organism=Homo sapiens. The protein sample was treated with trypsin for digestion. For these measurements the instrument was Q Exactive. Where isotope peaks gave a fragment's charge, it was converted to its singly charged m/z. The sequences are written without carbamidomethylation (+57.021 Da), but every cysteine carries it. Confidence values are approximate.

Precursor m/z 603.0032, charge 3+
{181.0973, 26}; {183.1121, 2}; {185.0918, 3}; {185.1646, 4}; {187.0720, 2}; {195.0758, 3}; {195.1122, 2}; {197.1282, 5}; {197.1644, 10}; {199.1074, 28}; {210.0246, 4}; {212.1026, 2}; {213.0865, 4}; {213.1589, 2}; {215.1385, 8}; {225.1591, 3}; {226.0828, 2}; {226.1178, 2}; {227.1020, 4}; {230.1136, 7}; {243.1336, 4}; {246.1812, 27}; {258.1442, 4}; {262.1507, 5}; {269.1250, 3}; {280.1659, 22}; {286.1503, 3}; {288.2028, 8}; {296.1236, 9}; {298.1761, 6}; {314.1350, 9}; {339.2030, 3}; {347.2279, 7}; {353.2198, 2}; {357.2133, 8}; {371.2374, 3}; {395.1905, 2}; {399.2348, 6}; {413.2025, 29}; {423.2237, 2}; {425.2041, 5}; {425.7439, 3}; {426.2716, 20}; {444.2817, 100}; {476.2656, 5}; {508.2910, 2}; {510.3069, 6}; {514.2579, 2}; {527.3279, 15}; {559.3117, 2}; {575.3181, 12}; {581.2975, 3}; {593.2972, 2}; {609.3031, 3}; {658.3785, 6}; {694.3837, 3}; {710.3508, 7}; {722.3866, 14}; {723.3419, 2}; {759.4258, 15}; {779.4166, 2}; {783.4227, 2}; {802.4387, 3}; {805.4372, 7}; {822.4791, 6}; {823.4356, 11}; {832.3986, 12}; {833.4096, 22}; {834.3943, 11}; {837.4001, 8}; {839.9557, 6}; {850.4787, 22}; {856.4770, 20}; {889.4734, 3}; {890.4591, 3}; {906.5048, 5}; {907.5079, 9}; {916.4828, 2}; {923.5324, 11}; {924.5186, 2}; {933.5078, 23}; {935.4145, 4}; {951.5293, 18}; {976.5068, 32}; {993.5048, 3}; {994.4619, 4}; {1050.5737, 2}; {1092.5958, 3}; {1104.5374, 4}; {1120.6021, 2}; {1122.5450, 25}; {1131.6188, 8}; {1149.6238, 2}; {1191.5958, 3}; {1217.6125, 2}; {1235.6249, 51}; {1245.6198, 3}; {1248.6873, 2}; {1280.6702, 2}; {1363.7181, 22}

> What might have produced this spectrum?
KLERPPETPTVDPTVK [99%]

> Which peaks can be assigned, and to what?
181.0973 [int. TP-H2O]; 185.0918 [int. DP-CO]; 195.1122 [int. PP]; 199.1074 [int. TP]; 213.0865 [int. DP]; 215.1385 [int. LE-CO]; 225.1591 [b2-NH3]; 227.1020 [int. PE]; 243.1336 [int. LE]; 246.1812 [y2]; 280.1659 [int. PTV-H2O]; 286.1503 [int. ER]; 296.1236 [int. DPT-H2O]; 298.1761 [int. PTV]; 314.1350 [int. DPT]; 347.2279 [y3]; 353.2198 [b3-H2O]; 399.2348 [int. LER]; 413.2025 [int. PTVD]; 425.2041 [int. PPET]; 425.7439 [b7^2]; 426.2716 [y4-H2O]; 444.2817 [y4]; 476.2656 [b8^2]; 510.3069 [b4-NH3]; 527.3279 [b4]; 559.3117 [y5]; 575.3181 [b10^2]; 658.3785 [y6]; 722.3866 [b13-NH3^2]; 759.4258 [y7]; 783.4227 [y14^2]; 822.4791 [a7]; 839.9557 [y15^2]; 850.4787 [b7]; 856.4770 [y8]; 923.5324 [a8]; 933.5078 [b8-H2O]; 951.5293 [b8]; 1131.6188 [b10-H2O]; 1149.6238 [b10]; 1248.6873 [b11]; 1280.6702 [y12]; 1363.7181 [b12]

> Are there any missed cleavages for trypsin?
1 (after K1).

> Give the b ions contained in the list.
b4, b7, b8, b10, b11 and b12.

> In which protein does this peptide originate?
Chromodomain-helicase-DNA-binding protein 4 (CHD4, Q14839), residues 696 to 711.

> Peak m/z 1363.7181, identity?
mz=1363.7181; ion=b12; description=the first 12 residues (KLERPPETPTVD), charge 1+